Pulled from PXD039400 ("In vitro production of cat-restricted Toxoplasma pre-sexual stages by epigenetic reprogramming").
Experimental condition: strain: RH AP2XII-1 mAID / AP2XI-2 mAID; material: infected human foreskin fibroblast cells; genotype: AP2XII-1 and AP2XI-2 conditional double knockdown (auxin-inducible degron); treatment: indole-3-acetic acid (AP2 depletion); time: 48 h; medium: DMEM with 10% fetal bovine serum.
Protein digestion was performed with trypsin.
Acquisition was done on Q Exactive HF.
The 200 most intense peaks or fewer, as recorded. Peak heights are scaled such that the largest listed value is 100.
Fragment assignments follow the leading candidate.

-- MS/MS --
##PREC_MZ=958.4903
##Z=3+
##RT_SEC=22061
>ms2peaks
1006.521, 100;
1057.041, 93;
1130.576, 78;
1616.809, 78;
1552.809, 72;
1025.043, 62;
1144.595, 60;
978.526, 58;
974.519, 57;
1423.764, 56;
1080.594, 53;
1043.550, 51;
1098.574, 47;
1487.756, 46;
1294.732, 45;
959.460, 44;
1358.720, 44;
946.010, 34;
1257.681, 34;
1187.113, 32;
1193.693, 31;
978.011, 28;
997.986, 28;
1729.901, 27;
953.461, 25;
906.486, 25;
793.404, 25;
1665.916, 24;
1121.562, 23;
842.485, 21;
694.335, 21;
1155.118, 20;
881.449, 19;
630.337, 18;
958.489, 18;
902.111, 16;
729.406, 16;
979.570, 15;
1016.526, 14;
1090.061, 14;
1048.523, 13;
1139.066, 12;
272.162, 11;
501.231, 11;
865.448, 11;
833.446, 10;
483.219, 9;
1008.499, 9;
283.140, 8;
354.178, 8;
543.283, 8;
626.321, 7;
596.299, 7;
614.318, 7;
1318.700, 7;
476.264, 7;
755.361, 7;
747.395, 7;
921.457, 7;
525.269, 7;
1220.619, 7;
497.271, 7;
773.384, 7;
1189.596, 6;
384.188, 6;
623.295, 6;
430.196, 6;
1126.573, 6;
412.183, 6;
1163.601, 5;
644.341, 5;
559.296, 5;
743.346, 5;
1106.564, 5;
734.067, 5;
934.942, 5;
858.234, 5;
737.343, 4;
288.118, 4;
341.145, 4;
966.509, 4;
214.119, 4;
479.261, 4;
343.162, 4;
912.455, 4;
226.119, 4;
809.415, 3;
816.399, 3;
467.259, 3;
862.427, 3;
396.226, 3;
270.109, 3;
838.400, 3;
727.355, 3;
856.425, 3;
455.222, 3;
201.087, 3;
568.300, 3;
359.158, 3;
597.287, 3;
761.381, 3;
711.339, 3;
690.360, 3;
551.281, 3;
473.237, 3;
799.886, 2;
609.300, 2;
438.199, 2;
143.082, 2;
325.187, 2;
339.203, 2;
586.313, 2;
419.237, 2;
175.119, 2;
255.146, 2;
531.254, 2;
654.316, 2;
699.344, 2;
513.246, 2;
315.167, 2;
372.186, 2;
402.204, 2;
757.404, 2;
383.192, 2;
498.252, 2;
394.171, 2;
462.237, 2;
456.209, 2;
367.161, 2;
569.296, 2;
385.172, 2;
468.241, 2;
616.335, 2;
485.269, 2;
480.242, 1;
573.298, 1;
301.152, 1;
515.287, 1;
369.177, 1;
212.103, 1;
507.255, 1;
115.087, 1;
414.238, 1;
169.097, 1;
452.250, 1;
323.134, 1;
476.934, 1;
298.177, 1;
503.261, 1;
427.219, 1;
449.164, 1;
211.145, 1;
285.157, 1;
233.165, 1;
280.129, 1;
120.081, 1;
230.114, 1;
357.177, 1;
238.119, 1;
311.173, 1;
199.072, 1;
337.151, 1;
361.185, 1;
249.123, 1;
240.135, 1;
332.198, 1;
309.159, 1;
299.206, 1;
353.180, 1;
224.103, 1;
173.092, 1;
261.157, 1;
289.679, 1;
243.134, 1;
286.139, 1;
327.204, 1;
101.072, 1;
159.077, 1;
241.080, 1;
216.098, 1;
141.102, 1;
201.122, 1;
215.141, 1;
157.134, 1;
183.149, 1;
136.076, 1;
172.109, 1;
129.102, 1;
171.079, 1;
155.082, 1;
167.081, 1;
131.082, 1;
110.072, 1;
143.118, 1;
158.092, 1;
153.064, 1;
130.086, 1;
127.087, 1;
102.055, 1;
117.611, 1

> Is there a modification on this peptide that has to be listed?
Modified: yes (oxidation on M23).

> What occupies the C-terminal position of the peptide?
Arginine, written R.

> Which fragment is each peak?
  175.12 y1
  419.24 y3
  476.26 y4
  623.30 y5
  694.34 y6
  793.40 y7
  906.49 y8
  1043.55 y9
  1144.60 y10
  1257.68 y11
  1358.72 y12
  1487.76 y13
  1729.90 y15
  865.45 y15^2
  978.01 y17^2
  1006.52 y18^2
  1057.04 y19^2
  1130.58 y20^2
  1187.11 y21^2
  143.08 b2
  214.12 b3
  343.16 b4
  430.20 b5
  501.23 b6
  614.32 b7
  761.38 b8
  862.43 b9
  1016.53 b11
  1616.81 b16
  158.09 y1-17
  255.15 y2-17
  559.30 y5-64
  630.34 y6-64
  729.41 y7-64
  842.49 y8-64
  1080.59 y10-64
  1294.73 y12-64
  1423.76 y13-64
  1552.81 y14-64
  946.01 y17-64^2
  974.52 y18-64^2
  997.99 y18-17^2
  1025.04 y19-64^2
  1048.52 y19-17^2
  1098.57 y20-64^2
  1121.56 y20-18^2
  1155.12 y21-64^2
  412.18 b5-18
  483.22 b6-18
  596.30 b7-18
  1126.57 b12-18
  115.09 a2
  315.17 a4
  473.24 a6
  958.49 p^3
  127.09 int. GP-28
  131.08 int. SA-28
  155.08 int. GP
  159.08 int. SA
  173.09 int. AE-28
  201.09 int. AE
  215.14 int. TL
  226.12 int. PQ
  243.13 int. LE
  249.12 int. FT
  270.11 int. AES-18
  272.16 int. SAL
  283.14 int. GPQ
  288.12 int. AES
  332.20 int. ALF
  339.20 int. PQL
  359.16 int. AAES
  384.19 int. TGPQ
  396.23 int. GPQL
  597.29 int. PQLEE
  101.07 immonium Q
  102.06 immonium E
  110.07 immonium H
  120.08 immonium F

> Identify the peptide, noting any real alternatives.
AAAESALFTGPQLEETLTHLVAM[+15.9949]GFPR
ID confidence: 0.99
Alternative assignments: none in contention